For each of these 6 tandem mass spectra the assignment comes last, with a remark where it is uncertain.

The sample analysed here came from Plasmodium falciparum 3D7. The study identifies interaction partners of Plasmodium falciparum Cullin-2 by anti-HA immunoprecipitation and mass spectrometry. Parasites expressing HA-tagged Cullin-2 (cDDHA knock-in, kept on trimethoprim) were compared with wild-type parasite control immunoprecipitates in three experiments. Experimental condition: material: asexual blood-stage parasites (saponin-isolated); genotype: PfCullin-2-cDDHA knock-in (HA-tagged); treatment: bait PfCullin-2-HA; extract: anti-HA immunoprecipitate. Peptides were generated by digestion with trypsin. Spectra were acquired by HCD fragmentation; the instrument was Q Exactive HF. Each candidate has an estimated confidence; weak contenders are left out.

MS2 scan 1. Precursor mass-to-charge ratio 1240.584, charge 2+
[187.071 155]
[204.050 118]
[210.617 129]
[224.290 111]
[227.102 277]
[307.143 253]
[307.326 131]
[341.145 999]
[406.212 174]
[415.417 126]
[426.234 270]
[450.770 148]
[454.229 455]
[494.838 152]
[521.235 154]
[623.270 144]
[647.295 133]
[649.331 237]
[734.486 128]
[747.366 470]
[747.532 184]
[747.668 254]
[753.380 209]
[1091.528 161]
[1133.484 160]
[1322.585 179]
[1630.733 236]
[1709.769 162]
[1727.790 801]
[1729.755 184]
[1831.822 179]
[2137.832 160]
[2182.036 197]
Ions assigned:
mz,ion
307.143,y2+
406.212,y3+
521.235,y4+
649.331,y5+
1133.484,y9+
1630.733,y14+
1727.790,y15+
187.071,b2+
753.380,b7+
1831.822,b17+
1709.769,y15-H2O+
623.270,b6-NH3+
341.145,internal PEN
454.229,internal IPEN
Possible identities:
1. DAIPENLPPLTADFAEDKDVC[Carbamidomethyl]K plus a sodium ion in place of a proton (+21.982 Da), site not determined | uncertain, 40%
2. another sequence or form | uncertain, 60%

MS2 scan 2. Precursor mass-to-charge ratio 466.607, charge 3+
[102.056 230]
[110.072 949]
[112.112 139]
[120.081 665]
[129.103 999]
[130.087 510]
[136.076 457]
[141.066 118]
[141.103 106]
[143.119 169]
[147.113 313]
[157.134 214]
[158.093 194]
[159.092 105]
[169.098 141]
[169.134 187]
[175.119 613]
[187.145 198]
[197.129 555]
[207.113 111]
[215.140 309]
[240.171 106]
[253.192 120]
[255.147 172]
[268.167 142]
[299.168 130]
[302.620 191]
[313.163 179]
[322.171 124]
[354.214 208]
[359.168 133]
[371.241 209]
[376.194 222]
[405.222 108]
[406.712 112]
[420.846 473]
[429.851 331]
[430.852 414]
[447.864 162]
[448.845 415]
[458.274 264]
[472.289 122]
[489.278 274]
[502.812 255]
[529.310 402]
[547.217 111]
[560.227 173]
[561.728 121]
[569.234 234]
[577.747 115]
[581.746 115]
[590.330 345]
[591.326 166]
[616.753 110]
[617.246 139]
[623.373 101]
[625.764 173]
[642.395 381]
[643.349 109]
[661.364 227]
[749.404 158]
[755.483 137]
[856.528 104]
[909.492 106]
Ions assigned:
mz,ion
175.119,y1+
371.241,y3+
458.274,y4+
529.310,y5+
642.395,y6+
755.483,y7+
856.528,y8+
268.167,b2+
405.222,b3+
322.171,b5++
158.093,y1-NH3+
354.214,y3-NH3+
313.163,b5-H2O++
112.112,a1+
240.171,a2+
110.072,immonium H
Possible identities:
1. [Delta:H(2)C(2)]-IQHHTLLASPVR | probable, 85%
2. another sequence or form | outside chance, 15%

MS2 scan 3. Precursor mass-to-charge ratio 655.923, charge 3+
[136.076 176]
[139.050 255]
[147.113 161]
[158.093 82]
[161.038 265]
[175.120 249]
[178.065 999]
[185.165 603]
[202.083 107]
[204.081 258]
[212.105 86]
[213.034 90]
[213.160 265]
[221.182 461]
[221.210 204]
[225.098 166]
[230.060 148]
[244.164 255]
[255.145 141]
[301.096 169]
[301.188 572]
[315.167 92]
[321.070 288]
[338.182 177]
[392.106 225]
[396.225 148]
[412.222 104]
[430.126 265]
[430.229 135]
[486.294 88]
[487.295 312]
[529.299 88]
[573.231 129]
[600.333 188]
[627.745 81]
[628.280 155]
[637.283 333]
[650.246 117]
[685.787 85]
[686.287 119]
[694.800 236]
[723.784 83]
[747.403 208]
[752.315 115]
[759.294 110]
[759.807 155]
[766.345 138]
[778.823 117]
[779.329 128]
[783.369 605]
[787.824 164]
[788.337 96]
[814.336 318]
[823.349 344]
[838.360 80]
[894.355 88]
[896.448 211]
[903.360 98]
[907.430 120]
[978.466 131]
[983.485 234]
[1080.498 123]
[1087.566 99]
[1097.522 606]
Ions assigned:
mz,ion
147.113,y1+
244.164,y2+
301.188,y3+
430.229,y4+
529.299,y5+
600.333,y6+
747.403,y7+
907.430,y8+
978.466,y9+
573.231,y10++
637.283,y11++
694.800,y12++
752.315,y13++
787.824,y14++
823.349,y15++
903.360,y16++
321.070,b2+
392.106,b3+
412.222,y4-H2O+
628.280,y11-H2O++
685.787,y12-H2O++
686.287,y12-NH3++
778.823,y14-H2O++
779.329,y14-NH3++
814.336,y15-H2O++
894.355,y16-H2O++
650.246,prec-NH3+++
Possible identities:
1. C[Carbamidomethyl]C[Carbamidomethyl]AADDKEAC[Carbamidomethyl]FAVEGPK plus a potassium ion in place of a proton (+37.956 Da), site not determined | probable, 90%

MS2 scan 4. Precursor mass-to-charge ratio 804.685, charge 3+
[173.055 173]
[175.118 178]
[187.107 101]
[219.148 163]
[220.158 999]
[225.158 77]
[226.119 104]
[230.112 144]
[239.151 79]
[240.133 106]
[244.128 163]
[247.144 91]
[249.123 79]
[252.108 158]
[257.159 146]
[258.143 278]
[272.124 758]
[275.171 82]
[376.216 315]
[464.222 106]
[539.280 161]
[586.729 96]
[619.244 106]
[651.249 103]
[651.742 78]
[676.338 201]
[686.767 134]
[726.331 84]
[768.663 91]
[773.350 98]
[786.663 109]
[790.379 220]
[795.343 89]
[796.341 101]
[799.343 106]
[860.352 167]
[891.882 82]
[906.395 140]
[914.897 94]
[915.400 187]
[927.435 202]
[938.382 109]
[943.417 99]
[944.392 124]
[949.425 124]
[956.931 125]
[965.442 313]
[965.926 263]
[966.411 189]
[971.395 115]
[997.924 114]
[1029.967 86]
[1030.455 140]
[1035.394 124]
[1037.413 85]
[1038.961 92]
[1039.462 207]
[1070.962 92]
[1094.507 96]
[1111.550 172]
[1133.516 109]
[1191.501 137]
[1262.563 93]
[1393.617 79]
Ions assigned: no ion series assigned
Possible identities: unassigned

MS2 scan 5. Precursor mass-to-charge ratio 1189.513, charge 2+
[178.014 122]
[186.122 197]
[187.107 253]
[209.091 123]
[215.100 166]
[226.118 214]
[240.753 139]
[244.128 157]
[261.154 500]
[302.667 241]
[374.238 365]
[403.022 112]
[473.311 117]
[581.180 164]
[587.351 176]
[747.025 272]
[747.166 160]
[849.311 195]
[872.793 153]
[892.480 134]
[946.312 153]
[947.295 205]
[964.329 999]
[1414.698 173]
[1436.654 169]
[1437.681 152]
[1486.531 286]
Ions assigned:
mz,ion
261.154,y2+
374.238,y3+
473.311,y4+
587.351,y5+
892.480,y8+
1414.698,y12+
215.100,b2+
581.180,b5+
849.311,b8+
964.329,b9+
1486.531,b13+
244.128,y2-NH3+
946.312,b9-H2O+
947.295,b9-NH3+
187.107,a2+
Possible identities:
1. DVDDNGPNDPFYDGTFNVLNK, carrying a sodium ion in place of a proton (+21.982 Da) at an undetermined site | uncertain, 40%
2. another sequence or form | uncertain, 60%

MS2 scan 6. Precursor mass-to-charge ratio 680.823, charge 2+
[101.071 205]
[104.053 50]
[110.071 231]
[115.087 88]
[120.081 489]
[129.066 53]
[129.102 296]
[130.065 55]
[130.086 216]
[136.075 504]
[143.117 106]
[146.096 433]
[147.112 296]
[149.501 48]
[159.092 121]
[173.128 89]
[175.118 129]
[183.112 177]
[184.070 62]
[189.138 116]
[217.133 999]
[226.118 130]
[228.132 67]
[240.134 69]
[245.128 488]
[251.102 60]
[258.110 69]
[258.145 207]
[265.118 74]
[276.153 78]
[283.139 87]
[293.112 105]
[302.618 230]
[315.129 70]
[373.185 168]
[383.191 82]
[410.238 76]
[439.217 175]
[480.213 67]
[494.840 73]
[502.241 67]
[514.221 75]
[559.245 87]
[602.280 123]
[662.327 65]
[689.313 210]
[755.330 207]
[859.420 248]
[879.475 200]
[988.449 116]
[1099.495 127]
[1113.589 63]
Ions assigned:
mz,ion
147.112,y1+
276.153,y2+
439.217,y3+
602.280,y4+
689.313,y5+
859.420,y7+
988.449,y8+
245.128,b2+
373.185,b3+
559.245,b5+
129.102,y1-H2O+
130.086,y1-NH3+
258.145,y2-H2O+
1099.495,y9-NH3+
146.096,a1+
217.133,a2+
251.102,internal SY
265.118,internal YE-CO
293.112,internal YE
315.129,internal QEG
101.071,immonium Q
120.081,immonium F
136.075,immonium Y
Possible identities:
1. [Delta:H(2)C(2)]-FAQEGISYYEK | probable, 85%
2. another sequence or form | outside chance, 15%